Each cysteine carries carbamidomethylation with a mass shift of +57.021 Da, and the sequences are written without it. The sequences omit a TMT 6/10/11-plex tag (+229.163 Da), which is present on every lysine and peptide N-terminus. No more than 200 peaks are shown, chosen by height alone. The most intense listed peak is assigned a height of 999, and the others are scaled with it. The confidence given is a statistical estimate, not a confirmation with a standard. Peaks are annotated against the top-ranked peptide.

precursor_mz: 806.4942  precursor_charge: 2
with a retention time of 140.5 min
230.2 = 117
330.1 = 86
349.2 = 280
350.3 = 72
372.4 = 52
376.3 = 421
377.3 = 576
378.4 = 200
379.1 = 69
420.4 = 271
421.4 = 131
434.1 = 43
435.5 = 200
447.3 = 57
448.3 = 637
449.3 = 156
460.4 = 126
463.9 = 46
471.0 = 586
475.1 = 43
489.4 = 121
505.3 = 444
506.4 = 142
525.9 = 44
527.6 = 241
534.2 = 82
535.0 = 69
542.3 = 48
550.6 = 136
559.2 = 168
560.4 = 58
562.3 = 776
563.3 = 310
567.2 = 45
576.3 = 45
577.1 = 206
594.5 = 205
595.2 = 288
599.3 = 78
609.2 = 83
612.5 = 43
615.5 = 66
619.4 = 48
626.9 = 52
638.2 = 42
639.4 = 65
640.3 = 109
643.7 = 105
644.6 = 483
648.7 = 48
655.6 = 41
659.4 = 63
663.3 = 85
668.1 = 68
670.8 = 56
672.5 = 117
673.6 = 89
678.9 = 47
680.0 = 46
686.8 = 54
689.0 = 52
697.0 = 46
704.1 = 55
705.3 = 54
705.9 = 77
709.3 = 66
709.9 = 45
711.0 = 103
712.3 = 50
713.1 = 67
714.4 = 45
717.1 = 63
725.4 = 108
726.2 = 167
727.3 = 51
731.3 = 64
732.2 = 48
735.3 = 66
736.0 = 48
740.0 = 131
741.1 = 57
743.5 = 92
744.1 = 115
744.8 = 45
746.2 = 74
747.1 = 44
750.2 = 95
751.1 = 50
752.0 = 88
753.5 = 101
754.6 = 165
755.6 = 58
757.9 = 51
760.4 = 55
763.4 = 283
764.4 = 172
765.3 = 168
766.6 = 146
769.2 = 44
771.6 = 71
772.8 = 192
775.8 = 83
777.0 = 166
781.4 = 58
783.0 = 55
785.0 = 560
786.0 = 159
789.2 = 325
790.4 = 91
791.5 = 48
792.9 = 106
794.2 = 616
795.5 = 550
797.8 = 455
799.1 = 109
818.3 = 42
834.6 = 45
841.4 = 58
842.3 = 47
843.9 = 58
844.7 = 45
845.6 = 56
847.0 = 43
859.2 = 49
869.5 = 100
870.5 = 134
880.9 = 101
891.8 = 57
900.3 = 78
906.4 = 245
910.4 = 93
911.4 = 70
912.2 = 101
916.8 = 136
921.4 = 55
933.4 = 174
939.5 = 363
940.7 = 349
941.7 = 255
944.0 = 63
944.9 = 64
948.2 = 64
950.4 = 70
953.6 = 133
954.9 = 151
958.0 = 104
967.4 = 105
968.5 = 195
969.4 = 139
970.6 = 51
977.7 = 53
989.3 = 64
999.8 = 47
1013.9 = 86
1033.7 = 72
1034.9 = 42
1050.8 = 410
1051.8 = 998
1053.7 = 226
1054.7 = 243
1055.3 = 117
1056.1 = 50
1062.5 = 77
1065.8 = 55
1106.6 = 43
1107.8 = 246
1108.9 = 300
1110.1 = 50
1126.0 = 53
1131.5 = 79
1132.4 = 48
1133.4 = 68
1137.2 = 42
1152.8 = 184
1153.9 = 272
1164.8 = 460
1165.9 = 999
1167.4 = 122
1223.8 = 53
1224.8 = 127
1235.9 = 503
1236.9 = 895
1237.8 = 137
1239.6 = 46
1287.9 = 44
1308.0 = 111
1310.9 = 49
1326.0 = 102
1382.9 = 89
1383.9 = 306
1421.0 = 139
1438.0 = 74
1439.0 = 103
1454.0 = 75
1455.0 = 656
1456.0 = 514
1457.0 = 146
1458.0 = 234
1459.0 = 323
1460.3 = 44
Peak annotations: {"460.4": "y4", "672.5": "y6", "743.5": "y7", "953.6": "y9", "1050.8": "y10", "1107.8": "y11", "1164.8": "y12", "1235.9": "y13", "377.3": "b1", "448.3": "b2", "505.3": "b3", "562.3": "b4", "659.4": "b5", "869.5": "b7", "1053.7": "b9", "1152.8": "b10", "1223.8": "b11", "1438.0": "b13", "1033.7": "y10-NH3", "420.4": "a2", "797.8": "prec-H2O++", "378.4": "b1 isotope", "449.3": "b2 isotope", "506.4": "b3 isotope", "563.3": "b4 isotope", "1034.9": "y10-NH3 isotope"}
Sequence: FAGGPPLALVATLR 99%
Modified residues: only the fixed ones
Formula: C73[13C]4H127N18[15N]O18
Monoisotopic mass: 1610.9711 Da
Precursor mass error: +1.7 ppm
From protein: Protein kinase domain-containing protein (PAPYR_3207, A0ABQ8UN18)
Protein's organism: Paratrimastix pyriformis
Stretches of unproven order: P6-L7, T12-L13

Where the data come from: This sample is of Paratrimastix pyriformis origin. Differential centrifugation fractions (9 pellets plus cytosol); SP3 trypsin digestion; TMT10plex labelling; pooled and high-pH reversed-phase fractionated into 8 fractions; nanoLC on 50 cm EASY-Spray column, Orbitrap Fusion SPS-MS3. Recorded for this sample: material: cells; tmt channels: differential centrifugation subcellular fractions (LOPIT). Enzyme used for proteolysis: trypsin. Instrument = Orbitrap Fusion; fragmentation = CID. The fragment scans are low resolution (about ±0.5 m/z).